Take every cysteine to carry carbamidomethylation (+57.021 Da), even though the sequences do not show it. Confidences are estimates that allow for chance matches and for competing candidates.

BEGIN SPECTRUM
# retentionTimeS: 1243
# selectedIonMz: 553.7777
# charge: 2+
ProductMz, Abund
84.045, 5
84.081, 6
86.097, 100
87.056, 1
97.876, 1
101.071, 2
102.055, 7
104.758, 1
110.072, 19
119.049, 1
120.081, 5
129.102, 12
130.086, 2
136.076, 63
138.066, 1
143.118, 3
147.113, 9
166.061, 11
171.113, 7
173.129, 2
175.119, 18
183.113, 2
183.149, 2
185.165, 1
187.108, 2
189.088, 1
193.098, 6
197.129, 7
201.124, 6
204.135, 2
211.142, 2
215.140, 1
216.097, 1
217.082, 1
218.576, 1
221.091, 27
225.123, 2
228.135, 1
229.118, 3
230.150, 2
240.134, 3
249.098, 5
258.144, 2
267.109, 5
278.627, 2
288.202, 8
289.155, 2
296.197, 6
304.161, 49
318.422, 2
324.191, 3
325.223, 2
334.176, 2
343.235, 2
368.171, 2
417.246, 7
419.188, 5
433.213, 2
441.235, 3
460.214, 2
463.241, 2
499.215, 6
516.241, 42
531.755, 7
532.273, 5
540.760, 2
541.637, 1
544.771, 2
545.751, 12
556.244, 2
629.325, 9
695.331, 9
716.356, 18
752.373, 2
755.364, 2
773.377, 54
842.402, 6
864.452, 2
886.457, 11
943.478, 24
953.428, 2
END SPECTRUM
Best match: YGLGSIPDER (prob. 0.99)
Modified residues: none | Calculated mass: 1105.5404 Da | Matched intensity: 71% | Bond coverage: 9 of 9 | Protein: Double-strand break repair protein MRE11 (MRE11, P49959) | Residues: 179-188 | Organism: Homo sapiens | Precursor neutral mass: 1105.541 Da
Peak identities: 175.119 [y1+]; 304.161 [y2+]; 419.188 [y3+]; 516.241 [y4+]; 629.325 [y5+]; 716.356 [y6+]; 773.377 [y7+]; 886.457 [y8+]; 943.478 [y9+]; 221.091 [b2+]; 334.176 [b3+]; 499.215 [y4-NH3+]; 755.364 [y7-H2O+]; 463.241 [y9-H2O++]; 460.214 [b5-H2O+]; 193.098 [a2+]; 544.771 [precursor-H2O++]; 143.118 [GL-CO internal]; 171.113 [GL internal]; 173.129 [SI-CO internal]; 183.113 [SI-H2O internal]; 183.149 [IP-CO internal]; 201.124 [SI internal]; 211.142 [IP internal]; 228.135 [GLG internal]; 240.134 [LGS-H2O internal]; 258.144 [LGS internal]; 84.045 [Imm-E-H2O]; 86.097 [Imm-L/I]; 102.055 [Imm-E]; 136.076 [Imm-Y]

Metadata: Organism: Homo sapiens. Conditions of this sample: run type: fraction series; strain: Hep3B; material: cells; health: hepatocellular carcinoma; method: Q Exactive, data-dependent LC-MS/MS; fraction: fraction 21. Tandem mass spectra were obtained by HCD.